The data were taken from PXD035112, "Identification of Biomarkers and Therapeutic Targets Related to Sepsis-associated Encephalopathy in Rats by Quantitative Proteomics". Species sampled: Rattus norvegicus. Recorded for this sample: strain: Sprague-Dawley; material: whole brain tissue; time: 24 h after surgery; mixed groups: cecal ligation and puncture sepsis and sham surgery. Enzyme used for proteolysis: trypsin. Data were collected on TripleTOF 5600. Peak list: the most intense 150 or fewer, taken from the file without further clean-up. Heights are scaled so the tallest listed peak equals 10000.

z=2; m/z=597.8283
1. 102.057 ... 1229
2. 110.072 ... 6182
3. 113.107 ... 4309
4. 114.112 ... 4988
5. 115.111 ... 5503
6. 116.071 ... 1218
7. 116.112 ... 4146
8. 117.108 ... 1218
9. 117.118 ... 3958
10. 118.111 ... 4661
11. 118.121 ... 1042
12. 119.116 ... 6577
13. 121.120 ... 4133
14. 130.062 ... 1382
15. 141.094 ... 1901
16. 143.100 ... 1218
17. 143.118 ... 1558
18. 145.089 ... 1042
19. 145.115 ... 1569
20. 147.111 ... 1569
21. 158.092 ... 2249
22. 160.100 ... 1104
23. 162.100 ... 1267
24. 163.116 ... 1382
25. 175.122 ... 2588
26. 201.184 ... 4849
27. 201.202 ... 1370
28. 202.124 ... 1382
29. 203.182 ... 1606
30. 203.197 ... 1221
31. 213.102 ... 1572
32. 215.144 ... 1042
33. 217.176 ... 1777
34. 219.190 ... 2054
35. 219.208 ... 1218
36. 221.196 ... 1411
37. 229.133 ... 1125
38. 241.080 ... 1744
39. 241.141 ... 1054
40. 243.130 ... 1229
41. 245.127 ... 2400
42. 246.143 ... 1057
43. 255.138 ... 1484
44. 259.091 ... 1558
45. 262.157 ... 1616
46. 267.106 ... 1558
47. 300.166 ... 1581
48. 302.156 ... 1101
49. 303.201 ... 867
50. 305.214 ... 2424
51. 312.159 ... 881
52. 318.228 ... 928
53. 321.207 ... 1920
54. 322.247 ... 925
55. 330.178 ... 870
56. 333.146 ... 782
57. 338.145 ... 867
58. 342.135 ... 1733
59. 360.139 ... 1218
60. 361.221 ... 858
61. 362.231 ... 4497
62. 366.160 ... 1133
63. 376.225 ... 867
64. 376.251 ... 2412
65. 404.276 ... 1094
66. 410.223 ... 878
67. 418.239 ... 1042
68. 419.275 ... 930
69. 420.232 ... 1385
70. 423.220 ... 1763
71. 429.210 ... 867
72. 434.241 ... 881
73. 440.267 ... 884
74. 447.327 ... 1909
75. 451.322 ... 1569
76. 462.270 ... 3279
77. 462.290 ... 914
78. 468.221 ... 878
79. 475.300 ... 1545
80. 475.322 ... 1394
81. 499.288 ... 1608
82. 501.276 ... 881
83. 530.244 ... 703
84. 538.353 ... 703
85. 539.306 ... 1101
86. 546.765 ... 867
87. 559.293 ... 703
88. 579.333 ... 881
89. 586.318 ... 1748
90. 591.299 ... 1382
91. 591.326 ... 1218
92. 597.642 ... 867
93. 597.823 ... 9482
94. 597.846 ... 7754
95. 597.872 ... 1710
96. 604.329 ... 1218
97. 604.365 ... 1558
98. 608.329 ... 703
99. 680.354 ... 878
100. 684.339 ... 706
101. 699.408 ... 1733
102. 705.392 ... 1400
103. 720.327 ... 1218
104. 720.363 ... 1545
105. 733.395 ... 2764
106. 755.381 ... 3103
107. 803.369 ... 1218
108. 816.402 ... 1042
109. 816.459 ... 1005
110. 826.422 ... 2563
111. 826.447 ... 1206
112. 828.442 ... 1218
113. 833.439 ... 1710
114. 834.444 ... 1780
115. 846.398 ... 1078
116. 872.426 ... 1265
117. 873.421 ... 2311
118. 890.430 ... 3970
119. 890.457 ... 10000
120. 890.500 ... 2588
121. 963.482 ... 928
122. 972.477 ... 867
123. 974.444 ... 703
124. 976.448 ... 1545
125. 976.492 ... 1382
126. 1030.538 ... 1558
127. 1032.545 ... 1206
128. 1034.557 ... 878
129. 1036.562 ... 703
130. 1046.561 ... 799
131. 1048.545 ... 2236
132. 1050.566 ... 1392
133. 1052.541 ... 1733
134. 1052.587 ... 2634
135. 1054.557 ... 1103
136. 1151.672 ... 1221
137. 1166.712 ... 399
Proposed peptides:
- (+304.21)-GLEETVSR | 98%
Calculated mass: 1193.6559 Da; Intensity explained: 31%; Organism: Rattus norvegicus; Precursor neutral mass: 1193.642 Da; Stretches of unproven order: none
Annotation: reporter ion 119.116 | reporter ion 115.111 | reporter ion 114.112 | reporter ion 118.111 | b1 362.231 | reporter ion 113.107 | reporter ion 116.112 | reporter ion 121.120 | reporter ion 117.118 | y4 462.270 | b4 733.395 | y1 175.122 | intact tag 305.214 | y2-NH3 245.127 | y1-NH3 158.092 | a2 447.327 | b5 834.444 | y7 833.439 | y2 262.157 | b3 604.365 | y6 720.363 | b2 475.322 | y5 591.299 | immonium E 102.057 | reporter ion 117.108 | reporter ion 118.121 | y7-NH3 816.402 | b5-H2O 816.459 | y3 361.221